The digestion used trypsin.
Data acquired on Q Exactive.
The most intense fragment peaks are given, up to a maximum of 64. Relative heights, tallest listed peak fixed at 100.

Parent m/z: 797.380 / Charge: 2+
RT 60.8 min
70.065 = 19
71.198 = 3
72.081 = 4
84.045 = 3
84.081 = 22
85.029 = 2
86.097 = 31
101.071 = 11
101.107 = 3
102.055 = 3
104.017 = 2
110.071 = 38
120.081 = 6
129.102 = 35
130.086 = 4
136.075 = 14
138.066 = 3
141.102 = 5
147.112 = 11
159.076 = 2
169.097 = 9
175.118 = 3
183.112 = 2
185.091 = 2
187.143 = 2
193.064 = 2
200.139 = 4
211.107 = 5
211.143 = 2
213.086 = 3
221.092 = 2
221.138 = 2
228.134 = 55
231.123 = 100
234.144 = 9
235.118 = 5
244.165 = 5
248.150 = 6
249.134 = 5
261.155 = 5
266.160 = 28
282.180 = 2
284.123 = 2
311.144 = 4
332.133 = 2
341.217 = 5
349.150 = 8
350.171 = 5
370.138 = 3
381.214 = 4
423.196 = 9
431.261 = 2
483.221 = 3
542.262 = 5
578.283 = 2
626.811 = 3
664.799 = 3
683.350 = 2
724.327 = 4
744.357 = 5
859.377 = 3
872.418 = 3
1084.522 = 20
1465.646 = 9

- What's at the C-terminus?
  K (lysine).

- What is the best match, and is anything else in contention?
  KHPDASVN[Deamidated]FSEFSK (confidence 98%)

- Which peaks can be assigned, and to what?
  70.065 is imm. P; 72.081 is imm. V; 84.045 is imm. E-18; 84.081 is imm. K-17; 101.107 is a1; 102.055 is imm. E; 110.071 is imm. H; 120.081 is imm. F; 129.102 is y1-18; 130.086 is y1-17; 147.112 is y1; 234.144 is y2; 248.150 is b2-18; 249.134 is b2-17; 266.160 is b2; 284.123 is PDA internal; 381.214 is y3; 664.799 is y12^2; 724.327 is b13^2; 744.357 is y6; 859.377 is y7; 1084.522 is b10; 1465.646 is y13

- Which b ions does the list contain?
  b2, b10 and b13.

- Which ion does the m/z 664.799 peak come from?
  The annotation at m/z 664.799 is y12^2, which stands for the last 12 residues (PDASVNFSEFSK), charge 2+.

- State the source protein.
  High mobility group protein B1 (HMGB1, P09429), residues 30 to 43.